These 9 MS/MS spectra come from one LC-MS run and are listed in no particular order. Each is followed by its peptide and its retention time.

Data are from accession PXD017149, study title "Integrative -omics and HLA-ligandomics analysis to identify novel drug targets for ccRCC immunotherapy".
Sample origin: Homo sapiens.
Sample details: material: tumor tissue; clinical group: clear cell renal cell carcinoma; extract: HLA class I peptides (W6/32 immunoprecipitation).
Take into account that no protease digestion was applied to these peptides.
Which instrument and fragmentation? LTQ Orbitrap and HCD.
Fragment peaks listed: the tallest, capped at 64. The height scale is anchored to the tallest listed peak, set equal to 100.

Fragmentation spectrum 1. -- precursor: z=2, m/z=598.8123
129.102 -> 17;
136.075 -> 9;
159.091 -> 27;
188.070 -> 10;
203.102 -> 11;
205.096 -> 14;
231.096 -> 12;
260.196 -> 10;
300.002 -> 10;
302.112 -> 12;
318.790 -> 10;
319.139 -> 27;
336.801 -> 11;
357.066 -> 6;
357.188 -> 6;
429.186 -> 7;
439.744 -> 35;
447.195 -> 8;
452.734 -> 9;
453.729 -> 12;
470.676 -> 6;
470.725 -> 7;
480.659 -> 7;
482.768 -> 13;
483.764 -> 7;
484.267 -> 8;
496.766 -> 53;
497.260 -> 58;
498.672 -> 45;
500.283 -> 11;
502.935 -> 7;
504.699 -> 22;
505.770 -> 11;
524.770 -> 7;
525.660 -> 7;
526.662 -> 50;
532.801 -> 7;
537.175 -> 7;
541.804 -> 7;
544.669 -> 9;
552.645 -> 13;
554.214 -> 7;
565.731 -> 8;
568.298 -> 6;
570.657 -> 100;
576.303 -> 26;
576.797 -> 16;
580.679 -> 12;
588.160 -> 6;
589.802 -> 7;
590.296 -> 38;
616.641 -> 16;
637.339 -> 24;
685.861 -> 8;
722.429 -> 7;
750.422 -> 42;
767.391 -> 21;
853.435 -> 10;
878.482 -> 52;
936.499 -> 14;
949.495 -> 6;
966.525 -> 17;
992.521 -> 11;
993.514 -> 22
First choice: TELRHLQNW, firm, 99%
Fragment assignments: 159.091 [imm(W)], 203.102 [a2], 205.096 [y1], 231.096 [b2], 302.112 [y2-17], 319.139 [y2], 429.186 [y3-18], 439.744 [b7(2+)], 447.195 [y3], 483.764 [y7(2+)], 484.267 [y7(2+)+i], 496.766 [b8(2+)], 500.283 [b4], 589.802 [parent-18(2+)], 590.296 [parent-17(2+)], 637.339 [b5], 722.429 [a6], 750.422 [b6], 853.435 [y6], 878.482 [b7], 949.495 [y7-17], 966.525 [y7], 992.521 [b8]
Retention time: 36.0 min

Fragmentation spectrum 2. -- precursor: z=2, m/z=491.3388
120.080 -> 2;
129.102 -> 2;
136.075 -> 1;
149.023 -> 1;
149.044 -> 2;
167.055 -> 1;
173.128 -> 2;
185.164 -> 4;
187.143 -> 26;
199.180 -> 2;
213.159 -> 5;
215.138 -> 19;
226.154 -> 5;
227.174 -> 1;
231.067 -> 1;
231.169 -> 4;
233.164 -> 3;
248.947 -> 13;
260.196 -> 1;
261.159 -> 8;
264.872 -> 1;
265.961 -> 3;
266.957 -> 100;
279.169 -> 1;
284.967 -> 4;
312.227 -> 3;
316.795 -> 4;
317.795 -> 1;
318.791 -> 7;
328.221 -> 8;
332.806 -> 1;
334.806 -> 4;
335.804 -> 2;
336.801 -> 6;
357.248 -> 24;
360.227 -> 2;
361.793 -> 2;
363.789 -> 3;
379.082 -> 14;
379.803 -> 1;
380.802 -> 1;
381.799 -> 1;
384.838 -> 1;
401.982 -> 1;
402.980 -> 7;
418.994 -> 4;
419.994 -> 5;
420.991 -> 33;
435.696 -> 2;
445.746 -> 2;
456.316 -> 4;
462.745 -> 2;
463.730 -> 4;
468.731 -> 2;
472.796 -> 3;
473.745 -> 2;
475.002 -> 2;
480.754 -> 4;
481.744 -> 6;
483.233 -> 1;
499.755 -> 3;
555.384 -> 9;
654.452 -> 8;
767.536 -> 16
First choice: TLLVVVPKL, firm, 99%
Fragment assignments: 187.143 [a2], 215.138 [b2], 260.196 [y2], 312.227 [internal LVV], 328.221 [b3], 357.248 [y3], 456.316 [y4], 555.384 [y5], 654.452 [y6], 767.536 [y7]
Retention time: 71.2 min

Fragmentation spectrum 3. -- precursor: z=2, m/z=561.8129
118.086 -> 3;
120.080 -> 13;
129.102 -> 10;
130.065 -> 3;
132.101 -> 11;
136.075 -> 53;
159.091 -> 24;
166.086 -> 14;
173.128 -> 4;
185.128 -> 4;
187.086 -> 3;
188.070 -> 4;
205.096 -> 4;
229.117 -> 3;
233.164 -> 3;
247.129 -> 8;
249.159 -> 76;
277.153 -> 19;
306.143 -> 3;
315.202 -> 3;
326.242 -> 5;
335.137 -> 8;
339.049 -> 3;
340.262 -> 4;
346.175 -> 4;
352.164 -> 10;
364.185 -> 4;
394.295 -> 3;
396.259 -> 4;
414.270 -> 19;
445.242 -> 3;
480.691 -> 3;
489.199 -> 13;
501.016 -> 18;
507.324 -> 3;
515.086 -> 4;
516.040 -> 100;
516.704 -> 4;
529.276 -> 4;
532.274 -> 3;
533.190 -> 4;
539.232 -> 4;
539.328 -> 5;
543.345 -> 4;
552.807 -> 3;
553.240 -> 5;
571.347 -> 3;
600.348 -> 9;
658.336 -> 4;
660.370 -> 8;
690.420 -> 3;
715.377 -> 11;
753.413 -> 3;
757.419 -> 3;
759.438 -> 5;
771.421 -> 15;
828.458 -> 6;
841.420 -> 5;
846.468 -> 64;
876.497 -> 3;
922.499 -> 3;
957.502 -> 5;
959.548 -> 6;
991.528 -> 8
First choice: YLSVKVWDL, firm, 99%
Fragment assignments: 132.101 [y1], 136.075 [imm(Y)], 159.091 [imm(W)], 229.117 [y2-18], 247.129 [y2], 249.159 [a2], 277.153 [b2], 315.202 [internal SVK], 346.175 [b3-18], 364.185 [b3], 414.270 [internal SVKV], 445.242 [b4-18], 529.276 [internal KVWD], 532.274 [y4], 552.807 [parent-18(2+)], 660.370 [y5], 690.420 [b6], 759.438 [y6], 828.458 [y7-18], 846.468 [y7], 876.497 [b7], 959.548 [y8], 991.528 [b8]
Likely also present: AEKEISLWF/2 at m/z 561.80, with 166.086 [y1], 352.164 [y2], 658.336 [b6], 771.421 [b7], 922.499 [y7], 957.502 [b8]
Retention time: 70.4 min

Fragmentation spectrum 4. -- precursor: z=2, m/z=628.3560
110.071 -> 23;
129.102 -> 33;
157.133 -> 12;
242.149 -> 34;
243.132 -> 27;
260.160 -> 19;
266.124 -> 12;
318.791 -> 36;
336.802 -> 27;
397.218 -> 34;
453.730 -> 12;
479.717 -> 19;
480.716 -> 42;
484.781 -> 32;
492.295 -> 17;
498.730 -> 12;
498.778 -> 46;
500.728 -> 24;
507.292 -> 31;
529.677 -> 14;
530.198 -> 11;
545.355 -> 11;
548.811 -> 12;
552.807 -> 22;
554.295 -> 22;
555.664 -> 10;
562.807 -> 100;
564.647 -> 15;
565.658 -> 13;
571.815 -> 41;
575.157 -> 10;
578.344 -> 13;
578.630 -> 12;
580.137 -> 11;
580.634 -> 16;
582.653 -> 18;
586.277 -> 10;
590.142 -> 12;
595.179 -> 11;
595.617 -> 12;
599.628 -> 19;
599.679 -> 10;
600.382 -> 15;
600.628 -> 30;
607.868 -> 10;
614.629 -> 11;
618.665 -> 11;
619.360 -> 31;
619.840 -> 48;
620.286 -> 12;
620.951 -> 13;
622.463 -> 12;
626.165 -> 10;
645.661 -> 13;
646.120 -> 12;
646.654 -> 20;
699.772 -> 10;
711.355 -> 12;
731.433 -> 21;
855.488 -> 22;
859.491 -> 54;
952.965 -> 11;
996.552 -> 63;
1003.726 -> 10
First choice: KRFLWQHQL, firm, 99%
Fragment assignments: 110.071 [imm(H)], 242.149 [y2-18], 243.132 [y2-17], 260.160 [y2], 397.218 [y3], 498.778 [b7(2+)], 545.355 [b4], 554.295 [b8-17(2+)], 562.807 [b8(2+)], 619.840 [parent-17(2+)], 711.355 [y5], 731.433 [b5], 859.491 [b6], 996.552 [b7]
Retention time: 37.0 min

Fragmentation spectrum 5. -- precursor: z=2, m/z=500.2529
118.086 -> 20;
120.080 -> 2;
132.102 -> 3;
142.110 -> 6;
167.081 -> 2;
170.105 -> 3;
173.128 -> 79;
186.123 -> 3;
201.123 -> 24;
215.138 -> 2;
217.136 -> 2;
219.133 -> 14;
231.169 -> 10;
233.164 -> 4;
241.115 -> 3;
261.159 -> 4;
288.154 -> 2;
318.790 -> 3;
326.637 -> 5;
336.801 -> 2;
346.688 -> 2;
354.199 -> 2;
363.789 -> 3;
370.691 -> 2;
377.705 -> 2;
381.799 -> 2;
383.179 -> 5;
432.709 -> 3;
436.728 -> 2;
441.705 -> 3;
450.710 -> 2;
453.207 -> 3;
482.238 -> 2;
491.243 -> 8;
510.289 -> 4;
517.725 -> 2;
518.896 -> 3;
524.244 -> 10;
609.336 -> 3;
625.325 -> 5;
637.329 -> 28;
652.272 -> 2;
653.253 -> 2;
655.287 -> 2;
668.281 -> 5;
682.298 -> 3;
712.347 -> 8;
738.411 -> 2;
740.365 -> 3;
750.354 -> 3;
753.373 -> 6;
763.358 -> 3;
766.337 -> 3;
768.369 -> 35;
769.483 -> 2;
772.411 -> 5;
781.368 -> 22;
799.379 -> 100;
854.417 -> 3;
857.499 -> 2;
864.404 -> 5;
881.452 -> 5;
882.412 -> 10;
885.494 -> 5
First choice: SLSQTTYTV, good, 95%
Fragment assignments: 118.086 [y1], 173.128 [a2], 201.123 [b2], 219.133 [y2], 288.154 [b3], 491.243 [parent-18(2+)], 712.347 [y6], 753.373 [a7], 763.358 [b7-18], 781.368 [b7], 799.379 [y7], 854.417 [a8], 864.404 [b8-18], 882.412 [b8]
Retention time: 59.8 min

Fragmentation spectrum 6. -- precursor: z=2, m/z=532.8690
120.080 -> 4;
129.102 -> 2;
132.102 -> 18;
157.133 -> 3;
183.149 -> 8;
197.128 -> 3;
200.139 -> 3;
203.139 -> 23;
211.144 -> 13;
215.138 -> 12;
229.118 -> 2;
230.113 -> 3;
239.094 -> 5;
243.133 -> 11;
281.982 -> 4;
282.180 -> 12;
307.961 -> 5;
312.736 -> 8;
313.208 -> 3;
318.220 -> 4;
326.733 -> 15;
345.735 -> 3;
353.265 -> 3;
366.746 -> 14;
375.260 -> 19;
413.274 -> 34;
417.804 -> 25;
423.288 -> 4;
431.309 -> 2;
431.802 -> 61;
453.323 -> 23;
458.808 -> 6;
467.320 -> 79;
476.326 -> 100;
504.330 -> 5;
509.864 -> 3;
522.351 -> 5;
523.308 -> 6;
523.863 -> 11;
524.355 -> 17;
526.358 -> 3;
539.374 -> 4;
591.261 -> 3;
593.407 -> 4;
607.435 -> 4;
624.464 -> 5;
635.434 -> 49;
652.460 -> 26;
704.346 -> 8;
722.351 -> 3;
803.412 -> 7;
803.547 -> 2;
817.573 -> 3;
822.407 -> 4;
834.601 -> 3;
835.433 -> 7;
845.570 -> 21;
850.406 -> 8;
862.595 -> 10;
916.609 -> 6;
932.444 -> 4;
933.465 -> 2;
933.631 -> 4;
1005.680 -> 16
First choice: RRLLIPLAL, firm, 99%
Fragment assignments: 132.102 [y1], 183.149 [internal IP-28], 203.139 [y2], 211.144 [internal IP], 282.180 [internal PLA], 313.208 [b2], 318.220 [b5-17(2+)], 326.733 [b5(2+)], 366.746 [b6-17(2+)], 375.260 [b6(2+)], 413.274 [y4], 423.288 [b7-17(2+)], 431.802 [b7(2+)], 458.808 [b8-17(2+)], 467.320 [b8(2+)], 522.351 [b4-17], 523.863 [parent-18(2+)], 524.355 [parent-17(2+)], 526.358 [y5], 539.374 [b4], 624.464 [a5], 635.434 [b5-17], 652.460 [b5], 834.601 [a7], 845.570 [b7-17], 862.595 [b7], 916.609 [b8-17], 933.631 [b8]
Retention time: 63.2 min

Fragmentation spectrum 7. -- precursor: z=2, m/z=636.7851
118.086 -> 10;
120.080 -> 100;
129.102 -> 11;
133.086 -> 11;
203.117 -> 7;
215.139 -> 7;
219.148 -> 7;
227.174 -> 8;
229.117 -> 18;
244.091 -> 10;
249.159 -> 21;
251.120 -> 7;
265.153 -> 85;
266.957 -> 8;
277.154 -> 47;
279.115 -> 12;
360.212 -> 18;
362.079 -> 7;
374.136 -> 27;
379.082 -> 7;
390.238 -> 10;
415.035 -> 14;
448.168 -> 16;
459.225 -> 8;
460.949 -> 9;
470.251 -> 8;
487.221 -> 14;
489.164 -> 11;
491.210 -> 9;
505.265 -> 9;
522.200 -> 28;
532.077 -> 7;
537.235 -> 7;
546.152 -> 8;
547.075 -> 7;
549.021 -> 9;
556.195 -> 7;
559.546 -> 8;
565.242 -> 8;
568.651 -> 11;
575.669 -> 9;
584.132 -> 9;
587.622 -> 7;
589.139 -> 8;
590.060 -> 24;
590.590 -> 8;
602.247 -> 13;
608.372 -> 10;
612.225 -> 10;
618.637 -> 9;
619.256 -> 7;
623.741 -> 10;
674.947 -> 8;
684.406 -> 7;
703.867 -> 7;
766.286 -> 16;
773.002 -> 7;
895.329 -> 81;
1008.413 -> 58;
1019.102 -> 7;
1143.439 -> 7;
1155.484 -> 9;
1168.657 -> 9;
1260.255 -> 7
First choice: FMQDPM(ox)EIFV, firm, 99%
Fragment assignments: 118.086 [y1], 120.080 [imm(F)], 244.091 [internal QD], 251.120 [a2], 265.153 [y2], 279.115 [b2], 374.136 [internal PM(ox)E], 487.221 [internal PM(ox)EI], 489.164 [internal DPM(ox)E], 522.200 [b4], 537.235 [internal M(ox)EIF], 619.256 [b5], 766.286 [b6], 895.329 [b7], 1008.413 [b8], 1155.484 [b9]
Retention time: 76.5 min

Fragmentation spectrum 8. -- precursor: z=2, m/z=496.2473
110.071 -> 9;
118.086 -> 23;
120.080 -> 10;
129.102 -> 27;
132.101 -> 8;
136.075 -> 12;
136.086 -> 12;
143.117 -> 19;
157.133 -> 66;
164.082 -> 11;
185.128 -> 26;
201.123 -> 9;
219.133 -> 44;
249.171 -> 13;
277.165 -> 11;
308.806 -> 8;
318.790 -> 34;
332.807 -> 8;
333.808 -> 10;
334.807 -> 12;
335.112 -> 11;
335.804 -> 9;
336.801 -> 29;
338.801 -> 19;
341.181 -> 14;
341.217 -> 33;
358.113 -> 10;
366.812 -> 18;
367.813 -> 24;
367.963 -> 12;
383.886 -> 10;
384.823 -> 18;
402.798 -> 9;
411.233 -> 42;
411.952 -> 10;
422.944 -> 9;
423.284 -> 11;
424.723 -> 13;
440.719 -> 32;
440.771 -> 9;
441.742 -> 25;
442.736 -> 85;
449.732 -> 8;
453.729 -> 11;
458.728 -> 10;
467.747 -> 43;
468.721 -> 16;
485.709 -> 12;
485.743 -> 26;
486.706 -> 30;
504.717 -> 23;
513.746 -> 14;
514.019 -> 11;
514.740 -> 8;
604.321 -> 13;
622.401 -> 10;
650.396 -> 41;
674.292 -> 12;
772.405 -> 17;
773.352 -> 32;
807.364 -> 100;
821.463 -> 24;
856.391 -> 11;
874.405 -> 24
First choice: ALCDRDVTV, firm, 99%
Fragment assignments: 118.086 [y1], 157.133 [a2], 185.128 [b2], 201.123 [y2-18], 219.133 [y2], 674.292 [b6], 773.352 [b7], 807.364 [y7], 856.391 [b8-18], 874.405 [b8]
Retention time: 40.9 min

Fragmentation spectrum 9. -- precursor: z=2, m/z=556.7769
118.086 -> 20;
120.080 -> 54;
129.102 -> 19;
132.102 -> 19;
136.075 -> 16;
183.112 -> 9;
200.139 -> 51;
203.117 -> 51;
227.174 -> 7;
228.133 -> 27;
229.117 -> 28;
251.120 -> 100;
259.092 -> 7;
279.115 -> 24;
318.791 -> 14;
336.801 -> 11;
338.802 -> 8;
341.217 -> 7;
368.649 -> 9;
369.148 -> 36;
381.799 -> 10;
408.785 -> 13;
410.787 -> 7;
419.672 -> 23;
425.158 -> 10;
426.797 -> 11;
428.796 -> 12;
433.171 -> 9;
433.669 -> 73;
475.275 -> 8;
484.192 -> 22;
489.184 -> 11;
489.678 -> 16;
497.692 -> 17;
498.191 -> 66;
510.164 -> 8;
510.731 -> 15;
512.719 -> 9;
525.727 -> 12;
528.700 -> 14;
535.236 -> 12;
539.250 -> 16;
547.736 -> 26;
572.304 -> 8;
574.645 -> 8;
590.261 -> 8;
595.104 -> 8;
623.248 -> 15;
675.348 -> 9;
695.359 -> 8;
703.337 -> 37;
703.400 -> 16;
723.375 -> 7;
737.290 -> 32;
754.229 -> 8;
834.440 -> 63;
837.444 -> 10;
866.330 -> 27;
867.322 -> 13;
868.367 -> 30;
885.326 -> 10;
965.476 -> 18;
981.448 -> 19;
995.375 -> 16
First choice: FMMDKTNIL, firm, 99%
Fragment assignments: 120.080 [imm(F)], 132.102 [y1], 227.174 [y2-18], 251.120 [a2], 279.115 [b2], 341.217 [y3-18], 703.400 [y6], 834.440 [y7], 868.367 [b7], 965.476 [y8], 981.448 [b8]
Retention time: 59.1 min